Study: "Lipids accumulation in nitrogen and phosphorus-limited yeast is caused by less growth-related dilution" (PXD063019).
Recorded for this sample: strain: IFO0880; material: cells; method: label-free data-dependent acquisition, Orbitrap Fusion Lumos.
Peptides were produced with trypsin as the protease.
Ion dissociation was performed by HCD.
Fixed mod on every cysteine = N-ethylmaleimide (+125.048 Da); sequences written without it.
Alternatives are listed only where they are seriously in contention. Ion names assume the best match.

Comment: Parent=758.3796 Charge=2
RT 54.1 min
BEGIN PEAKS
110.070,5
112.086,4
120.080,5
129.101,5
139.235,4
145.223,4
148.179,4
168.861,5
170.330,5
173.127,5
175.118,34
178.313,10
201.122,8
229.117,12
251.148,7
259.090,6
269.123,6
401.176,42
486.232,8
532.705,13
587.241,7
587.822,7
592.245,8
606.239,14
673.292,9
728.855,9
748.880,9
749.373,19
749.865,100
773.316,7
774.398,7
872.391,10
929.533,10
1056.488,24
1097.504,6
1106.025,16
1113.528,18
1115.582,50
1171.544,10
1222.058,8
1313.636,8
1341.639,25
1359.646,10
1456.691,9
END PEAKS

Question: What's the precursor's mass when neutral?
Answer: The m/z less the proton mass (1.00728), all multiplied by 2, is 1514.745 Da.

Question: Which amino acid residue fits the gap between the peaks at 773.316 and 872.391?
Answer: Gap of 99.075 observed, consistent with residue mass 99.068 for valine (V).

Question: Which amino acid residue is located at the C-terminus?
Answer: Residue: arginine (R).

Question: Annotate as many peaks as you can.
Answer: 749.865 (precursor-NH3++), 1115.582 (y10), 401.176 (b3), 175.118 (y1), 1341.639 (b12), 749.373 (precursor-H2O++), 1113.528 (b10), 229.117 (internal VE), 872.391 (b7), 1359.646 (y12), 1313.636 (a12), 486.232 (b8++), 201.122 (internal VE-CO), 773.316 (b6), 587.241 (b5), 269.123 (b2-NH3), 112.086 (R-NH3 immonium)

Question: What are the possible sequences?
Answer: {"REDGEWVVAAVER": "99%"}

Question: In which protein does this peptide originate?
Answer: Phosphomevalonate kinase (FGENESH: predicted gene_1.296, A0A0K3C7I9, Rhodotorula toruloides), residues 72 to 84.

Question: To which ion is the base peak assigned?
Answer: It is precursor-NH3++ at m/z 749.865: the whole peptide after loss of ammonia.